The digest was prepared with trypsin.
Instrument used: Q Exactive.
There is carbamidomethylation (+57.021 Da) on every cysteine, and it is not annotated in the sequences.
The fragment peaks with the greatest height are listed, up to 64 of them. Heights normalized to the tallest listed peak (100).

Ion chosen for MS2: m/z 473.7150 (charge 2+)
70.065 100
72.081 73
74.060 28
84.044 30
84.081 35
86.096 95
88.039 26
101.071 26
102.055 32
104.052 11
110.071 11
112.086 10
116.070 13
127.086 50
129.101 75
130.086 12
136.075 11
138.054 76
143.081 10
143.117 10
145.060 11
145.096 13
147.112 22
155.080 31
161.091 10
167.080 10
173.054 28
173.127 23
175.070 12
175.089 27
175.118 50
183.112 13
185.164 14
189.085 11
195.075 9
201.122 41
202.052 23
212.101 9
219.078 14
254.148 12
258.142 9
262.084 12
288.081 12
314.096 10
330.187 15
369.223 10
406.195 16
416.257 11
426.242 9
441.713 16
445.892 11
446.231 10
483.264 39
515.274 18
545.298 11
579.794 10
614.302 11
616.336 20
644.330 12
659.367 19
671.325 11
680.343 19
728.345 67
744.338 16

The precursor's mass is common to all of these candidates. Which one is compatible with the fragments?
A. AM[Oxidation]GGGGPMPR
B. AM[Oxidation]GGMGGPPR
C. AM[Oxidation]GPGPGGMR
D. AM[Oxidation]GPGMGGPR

Best fit: B

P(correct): 99%
Fragment annotation:
* 175.118 = y1
* 369.223 = y3
* 426.242 = y4
* 483.264 = y5
* 614.302 = y6
* 671.325 = y7
* 728.345 = y8
* 219.078 = b2
* 155.080 = b2-CH4SO
* 212.101 = b3-CH4SO
* 441.713 = precursor-CH4SO^2+
* 262.084 = internal M[Oxidation]GG
* 70.065 = imm P
* 104.052 = imm M
* 112.086 = imm R-NH3